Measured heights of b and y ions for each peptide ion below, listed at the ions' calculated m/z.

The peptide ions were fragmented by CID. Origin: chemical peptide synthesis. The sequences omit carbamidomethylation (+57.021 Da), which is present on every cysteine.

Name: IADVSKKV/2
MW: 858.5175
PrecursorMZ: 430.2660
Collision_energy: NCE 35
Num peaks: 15
185.1284 370 b2+
246.1812 140 y2+
280.6920 50 y5++
300.1554 290 b3+
338.2054 480 y6++
371.7265 290 b7++
374.2762 649 y3+
399.2238 90 b4+
461.3082 340 y4+
486.2558 40 b5+
560.3766 280 y5+
614.3508 50 b6+
675.4036 999 y6+
742.4457 110 b7+
746.4407 340 y7+

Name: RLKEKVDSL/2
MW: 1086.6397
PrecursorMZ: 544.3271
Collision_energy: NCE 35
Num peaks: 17
219.1339 50 y2+
270.1924 40 b2+
328.2161 70 b5++
334.1609 10 y3+
377.7503 160 b6++
398.2874 90 b3+
433.2293 20 y4+
435.2638 999 b7++
478.7798 699 b8++
527.3300 120 b4+
561.3243 50 y5+
655.4250 180 b5+
690.3668 20 y6+
754.4934 220 b6+
818.4618 20 y7+
869.5203 90 b7+
931.5459 20 y8+

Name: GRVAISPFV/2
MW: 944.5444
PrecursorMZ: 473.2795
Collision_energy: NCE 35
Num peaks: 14
214.1299 20 b2+
265.1547 40 y2+
341.2057 230 b7++
362.2074 749 y3+
384.2354 30 b4+
414.7400 999 b8++
444.7687 50 y8++
449.2395 829 y4+
497.3195 919 b5+
562.3235 30 y5+
584.3515 769 b6+
681.4042 10 b7+
732.4291 20 y7+
828.4727 350 b8+

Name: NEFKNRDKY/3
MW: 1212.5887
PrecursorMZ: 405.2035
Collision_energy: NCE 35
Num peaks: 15
182.0812 140 y1+
244.0928 50 b2+
291.1557 20 y4++
310.1761 120 y2+
348.1772 150 y5++
391.1612 90 b3+
395.2037 140 b6++
412.2247 30 y6++
425.2031 30 y3+
452.7172 140 b7++
485.7589 999 y7++
516.7647 460 b8++
519.2562 50 b4+
550.2802 180 y8++
695.3471 10 y5+

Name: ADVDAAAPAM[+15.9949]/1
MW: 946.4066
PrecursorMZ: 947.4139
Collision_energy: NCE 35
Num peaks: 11
334.1431 999 y3+
405.1802 360 y4+
472.2038 20 b5+
476.2173 70 y5+
543.2409 120 b6+
547.2545 30 y6+
614.2780 999 b7+
662.2814 30 y7+
711.3308 40 b8+
761.3498 30 y8+
782.3679 310 b9+

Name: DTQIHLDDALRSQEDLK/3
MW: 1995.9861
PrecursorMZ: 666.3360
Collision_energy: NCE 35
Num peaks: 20
260.1969 190 y2+
345.1405 40 b3+
375.2238 20 y3+
458.2245 30 b4+
530.2933 130 y9++
587.8068 130 y10++
595.2834 50 b5+
639.8255 20 b11++
645.3203 60 y11++
701.8622 70 y12++
708.3675 30 b6+
747.3708 20 b13++
770.3917 500 y13++
811.8921 100 b14++
823.3945 40 b7+
826.9338 230 y14++
869.4056 999 b15++
890.9630 60 y15++
925.9476 70 b16++
938.4214 80 b8+

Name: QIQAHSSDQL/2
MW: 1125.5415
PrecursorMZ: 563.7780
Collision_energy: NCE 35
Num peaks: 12
242.1499 136 b2+
260.1605 91 y2+
434.2014 272 b8++
441.2456 91 b4+
443.2067 136 y8++
498.2307 999 b9++
549.2515 91 y5+
686.3104 45 y6+
752.3686 45 b7+
757.3475 91 y7+
867.3955 182 b8+
885.4061 182 y8+

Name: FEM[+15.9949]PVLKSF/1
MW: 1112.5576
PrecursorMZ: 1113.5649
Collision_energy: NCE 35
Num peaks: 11
381.2133 79 y3+
424.1537 171 b3+
494.2973 158 y4+
521.2064 118 b4+
620.2748 355 b5+
690.4185 670 y6+
733.3589 999 b6+
837.4539 421 y7+
861.4539 223 b7+
948.4859 565 b8+
966.4965 39 y8+

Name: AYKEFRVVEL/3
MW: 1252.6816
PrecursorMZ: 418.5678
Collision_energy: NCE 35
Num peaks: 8
132.1019 60 y1+
235.1077 10 b2+
261.1445 10 y2+
398.2110 10 b6++
447.7452 10 b7++
497.2794 200 b8++
510.2979 30 y8++
561.8007 999 b9++